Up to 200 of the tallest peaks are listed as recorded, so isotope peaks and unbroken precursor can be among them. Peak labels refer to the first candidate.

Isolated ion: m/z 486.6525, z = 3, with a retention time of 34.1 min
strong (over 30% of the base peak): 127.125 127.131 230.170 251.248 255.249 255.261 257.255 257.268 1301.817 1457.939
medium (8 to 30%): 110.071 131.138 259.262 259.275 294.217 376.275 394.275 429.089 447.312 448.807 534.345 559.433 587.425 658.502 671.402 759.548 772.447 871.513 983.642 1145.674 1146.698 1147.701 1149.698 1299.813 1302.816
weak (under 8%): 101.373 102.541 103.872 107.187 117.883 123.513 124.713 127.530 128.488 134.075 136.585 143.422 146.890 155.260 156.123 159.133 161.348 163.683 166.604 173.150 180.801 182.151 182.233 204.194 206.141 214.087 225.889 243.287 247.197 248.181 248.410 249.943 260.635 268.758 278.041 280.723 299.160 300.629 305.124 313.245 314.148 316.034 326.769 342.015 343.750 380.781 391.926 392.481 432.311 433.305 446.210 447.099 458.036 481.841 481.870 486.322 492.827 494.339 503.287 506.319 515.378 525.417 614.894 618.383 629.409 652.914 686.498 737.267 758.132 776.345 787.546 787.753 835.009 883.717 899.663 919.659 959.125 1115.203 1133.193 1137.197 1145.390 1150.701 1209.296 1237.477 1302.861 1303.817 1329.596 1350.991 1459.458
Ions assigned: H immonium (110.071), reporter ion (127.125), reporter ion (127.131), reporter ion (131.138), intact tag (230.170), b1^2 (294.217), b2^2 (343.750), y1 (376.275), b3^2 (394.275), y2 (447.312), b5^2 (506.319), y3 (534.345), a1 (559.433), b1 (587.425), a2 (658.502), y4 (671.402), b2 (686.498), a3 (759.548), y5 (772.447), b3 (787.546), y6 (871.513), p (1457.939)
Best hit: [TMT6plex]-K[TMT6plex]VTHSAK[TMT6plex]
Match confidence: 0.99
Molecular formula: C57[13C]12H119N14[15N]3O16; Mass error: +1.5 ppm; Intensity explained: 31%; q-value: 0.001; Precursor neutral mass: 1456.936 Da; Stretches of unproven order: none

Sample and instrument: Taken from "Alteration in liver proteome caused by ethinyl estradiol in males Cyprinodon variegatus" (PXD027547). Material from Cyprinodon variegatus was analysed. Digest: trypsin. Instrument: LTQ Orbitrap Elite.